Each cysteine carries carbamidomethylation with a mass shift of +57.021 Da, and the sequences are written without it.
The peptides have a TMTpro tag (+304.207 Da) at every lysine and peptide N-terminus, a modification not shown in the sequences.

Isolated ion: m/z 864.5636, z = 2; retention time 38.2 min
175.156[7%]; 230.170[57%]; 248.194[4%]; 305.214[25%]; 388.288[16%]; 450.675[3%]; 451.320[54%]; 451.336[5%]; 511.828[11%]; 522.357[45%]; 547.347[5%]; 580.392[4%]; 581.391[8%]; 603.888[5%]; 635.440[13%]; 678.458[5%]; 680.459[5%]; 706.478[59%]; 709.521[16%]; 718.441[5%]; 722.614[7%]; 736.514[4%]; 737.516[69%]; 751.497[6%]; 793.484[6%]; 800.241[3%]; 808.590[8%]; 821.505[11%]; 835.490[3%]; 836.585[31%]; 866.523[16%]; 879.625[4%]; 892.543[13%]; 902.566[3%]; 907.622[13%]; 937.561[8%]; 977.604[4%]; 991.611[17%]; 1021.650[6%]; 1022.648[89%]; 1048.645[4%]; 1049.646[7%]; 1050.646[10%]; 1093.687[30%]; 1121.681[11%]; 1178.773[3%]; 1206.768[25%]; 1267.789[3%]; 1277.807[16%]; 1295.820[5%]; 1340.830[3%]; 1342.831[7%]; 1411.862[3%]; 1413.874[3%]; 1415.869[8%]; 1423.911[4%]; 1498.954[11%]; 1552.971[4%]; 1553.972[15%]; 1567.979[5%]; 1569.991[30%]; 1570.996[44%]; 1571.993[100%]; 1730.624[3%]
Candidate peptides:
1. KVADALAK 99%
Formula: C60[13C]21H141N13[15N]6O20; Calculated mass: 1727.1127 Da; Precursor error: -0.0 ppm; Intensity explained: 55%; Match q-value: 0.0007; Precursor neutral mass: 1727.113 Da
Marked peaks: {"cleaved tag": 305.214, "y1": 451.320, "b4++": 511.828, "y2": 522.357, "b5++": 547.347, "b6++": 603.888, "y3": 635.440, "y4": 706.478, "a1": 709.521, "b1": 737.516, "a2": 808.590, "y5": 821.505, "b2": 836.585, "a3": 879.625, "y6": 892.543, "b3": 907.622, "y7": 991.611, "b4": 1022.648, "b5": 1093.687, "a6": 1178.773, "b6": 1206.768, "b7": 1277.807}

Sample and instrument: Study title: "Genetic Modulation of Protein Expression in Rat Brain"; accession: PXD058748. The sample was prepared from Rattus norvegicus. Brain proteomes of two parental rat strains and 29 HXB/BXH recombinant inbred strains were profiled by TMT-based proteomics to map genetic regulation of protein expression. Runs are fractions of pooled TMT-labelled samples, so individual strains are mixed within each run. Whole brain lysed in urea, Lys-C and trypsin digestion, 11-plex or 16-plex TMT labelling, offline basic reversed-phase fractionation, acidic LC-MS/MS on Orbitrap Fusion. Conditions of this sample: material: whole brain. Protease: trypsin. The peptide ions were fragmented by HCD; the mass spectrometer was Orbitrap Fusion.